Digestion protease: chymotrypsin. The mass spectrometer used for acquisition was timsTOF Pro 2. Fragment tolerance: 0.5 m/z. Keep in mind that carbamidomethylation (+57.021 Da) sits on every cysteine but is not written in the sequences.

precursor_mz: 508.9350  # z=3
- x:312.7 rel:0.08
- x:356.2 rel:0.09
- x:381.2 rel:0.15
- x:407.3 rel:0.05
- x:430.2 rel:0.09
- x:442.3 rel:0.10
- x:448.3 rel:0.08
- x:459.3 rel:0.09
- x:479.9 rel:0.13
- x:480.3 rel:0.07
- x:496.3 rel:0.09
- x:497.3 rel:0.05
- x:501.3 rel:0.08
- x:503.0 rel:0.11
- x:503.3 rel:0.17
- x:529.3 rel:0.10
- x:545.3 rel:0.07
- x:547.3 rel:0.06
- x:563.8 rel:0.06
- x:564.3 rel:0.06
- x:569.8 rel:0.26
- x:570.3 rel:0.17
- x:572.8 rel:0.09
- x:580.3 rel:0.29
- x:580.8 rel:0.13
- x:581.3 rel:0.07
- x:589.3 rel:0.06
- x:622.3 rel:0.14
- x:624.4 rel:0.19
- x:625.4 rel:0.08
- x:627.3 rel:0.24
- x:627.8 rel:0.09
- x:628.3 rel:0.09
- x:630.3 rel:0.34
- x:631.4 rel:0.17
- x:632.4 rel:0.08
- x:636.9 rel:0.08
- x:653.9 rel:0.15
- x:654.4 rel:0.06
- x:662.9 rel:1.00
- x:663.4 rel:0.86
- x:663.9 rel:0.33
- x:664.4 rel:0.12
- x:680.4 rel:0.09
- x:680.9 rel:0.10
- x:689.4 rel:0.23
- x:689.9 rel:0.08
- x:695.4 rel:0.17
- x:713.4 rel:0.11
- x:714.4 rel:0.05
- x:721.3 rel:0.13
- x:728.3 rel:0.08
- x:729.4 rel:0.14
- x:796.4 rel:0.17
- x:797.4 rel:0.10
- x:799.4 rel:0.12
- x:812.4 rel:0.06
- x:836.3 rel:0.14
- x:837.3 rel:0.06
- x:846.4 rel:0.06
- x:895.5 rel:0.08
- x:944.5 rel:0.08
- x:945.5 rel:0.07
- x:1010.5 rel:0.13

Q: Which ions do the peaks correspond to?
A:
m/z 381.2: y3
m/z 496.3: y4
m/z 624.4: y5
m/z 312.7: y5++
m/z 695.4: y6
m/z 796.4: y7
m/z 895.5: y8
m/z 448.3: y8++
m/z 1010.5: y9
m/z 569.8: y10++
m/z 627.3: y11++
m/z 662.9: y12++
m/z 630.3: b6
m/z 729.4: b7
m/z 572.8: b11++
m/z 680.4: b13++
m/z 356.2: b7-H2O++
m/z 812.4: b8-H2O
m/z 563.8: b11-H2O++
m/z 442.3: b9-H2O++ or y12+++
m/z 503.3: parent-H2O+++
m/z 625.4: y5 M+1
m/z 631.4: b6 M+1
m/z 797.4: y7 M+1

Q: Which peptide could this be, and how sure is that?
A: SLADKDVTAKDSKF, 0.99

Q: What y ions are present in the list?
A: y3, y4, y5, y6, y7, y8, y9, y10, y11 and y12.